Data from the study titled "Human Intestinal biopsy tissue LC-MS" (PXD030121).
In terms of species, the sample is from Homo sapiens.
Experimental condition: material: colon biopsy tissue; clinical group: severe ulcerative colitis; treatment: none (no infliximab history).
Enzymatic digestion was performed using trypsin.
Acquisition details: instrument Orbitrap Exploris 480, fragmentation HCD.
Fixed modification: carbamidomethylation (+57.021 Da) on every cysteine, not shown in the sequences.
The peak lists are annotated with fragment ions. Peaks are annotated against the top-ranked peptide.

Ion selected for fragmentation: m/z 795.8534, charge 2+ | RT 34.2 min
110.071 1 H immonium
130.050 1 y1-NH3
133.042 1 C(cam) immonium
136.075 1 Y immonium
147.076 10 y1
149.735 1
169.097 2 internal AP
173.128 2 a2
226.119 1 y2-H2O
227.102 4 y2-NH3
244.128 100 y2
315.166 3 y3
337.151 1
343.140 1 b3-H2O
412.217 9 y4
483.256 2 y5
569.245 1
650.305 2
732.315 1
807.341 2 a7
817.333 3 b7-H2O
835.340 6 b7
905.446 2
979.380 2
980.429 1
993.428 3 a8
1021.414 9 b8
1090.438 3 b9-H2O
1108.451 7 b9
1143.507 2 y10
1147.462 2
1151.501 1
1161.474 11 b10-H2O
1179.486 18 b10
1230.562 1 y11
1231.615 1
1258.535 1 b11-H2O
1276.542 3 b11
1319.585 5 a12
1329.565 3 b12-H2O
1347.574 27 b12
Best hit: LSCSYSHWSAPAPQ [99%]
Precursor error: -0.6 ppm | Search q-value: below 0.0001 | Protein match: C4b-binding protein alpha chain (C4BPA, P04003) | Protein positions: 466-479 | Organism: Homo sapiens | Cleavage: one end was not made by the enzyme | Residues the ladder does not order: L1-C3, Y5-H7